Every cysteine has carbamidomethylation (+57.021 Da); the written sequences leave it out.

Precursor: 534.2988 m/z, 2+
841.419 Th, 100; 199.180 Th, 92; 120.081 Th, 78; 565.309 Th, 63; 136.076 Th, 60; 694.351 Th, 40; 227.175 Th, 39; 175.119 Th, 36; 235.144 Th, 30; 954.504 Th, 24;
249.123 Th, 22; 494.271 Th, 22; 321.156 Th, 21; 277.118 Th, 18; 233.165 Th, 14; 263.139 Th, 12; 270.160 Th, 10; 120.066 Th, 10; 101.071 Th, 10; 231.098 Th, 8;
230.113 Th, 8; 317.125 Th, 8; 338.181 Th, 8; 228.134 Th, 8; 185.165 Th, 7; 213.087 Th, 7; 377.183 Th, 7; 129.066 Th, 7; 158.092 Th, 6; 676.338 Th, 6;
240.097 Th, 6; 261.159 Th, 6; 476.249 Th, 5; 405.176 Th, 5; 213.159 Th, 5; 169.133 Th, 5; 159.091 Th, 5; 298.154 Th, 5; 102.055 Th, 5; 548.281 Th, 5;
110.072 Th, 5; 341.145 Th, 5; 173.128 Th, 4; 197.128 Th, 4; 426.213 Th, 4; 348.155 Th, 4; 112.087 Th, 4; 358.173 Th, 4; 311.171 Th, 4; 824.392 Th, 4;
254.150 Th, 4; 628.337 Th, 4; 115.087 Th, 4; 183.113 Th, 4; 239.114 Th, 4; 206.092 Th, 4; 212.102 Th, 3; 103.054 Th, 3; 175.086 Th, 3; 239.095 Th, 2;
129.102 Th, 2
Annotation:
  101.071 internal-AG-28
  102.055 E immonium
  112.087 R-17 immonium
  120.081 F immonium
  129.066 internal-AG
  136.076 Y immonium
  158.092 y1-17
  175.119 y1
  199.180 a2
  227.175 b2
  228.134 internal-AGV
  233.165 internal-LF-28
  235.144 internal-VY-28
  249.123 internal-FE-28
  261.159 internal-LF
  263.139 internal-VY
  277.118 internal-FE
  321.156 y2-17
  338.181 y2
  348.155 internal-FEA
  405.176 internal-FEAG
  494.271 y4
  548.281 y5-17
  565.309 y5
  676.338 y6-18
  694.351 y6
  824.392 y7-17
  841.419 y7
  954.504 y8
Peptide candidates:
1) ILFEAGVYR (very strong, 99%)
PTMs: none | Share of listed intensity explained: 82% | Bonds covered: 7 of 8 | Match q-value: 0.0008 | Protein match: Zn-dependent hydrolase (Synpcc7942_0399, Q31R88) | Species: Synechococcus elongatus

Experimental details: The analysed material came from Synechococcus elongatus PCC 7942 = FACHB-805. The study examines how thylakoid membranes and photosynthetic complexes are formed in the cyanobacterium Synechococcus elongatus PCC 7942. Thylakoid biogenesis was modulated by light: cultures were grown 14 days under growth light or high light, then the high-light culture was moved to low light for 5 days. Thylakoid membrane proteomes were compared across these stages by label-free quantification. Experimental condition: strain: PCC 7942; material: isolated thylakoid membranes; genotype: wild type; medium: BG11; treatment: growth light (40 µmol photons m-2 s-1); time: 14 days. The peptides come from proteins digested with trypsin. The peptides were measured on Q Exactive.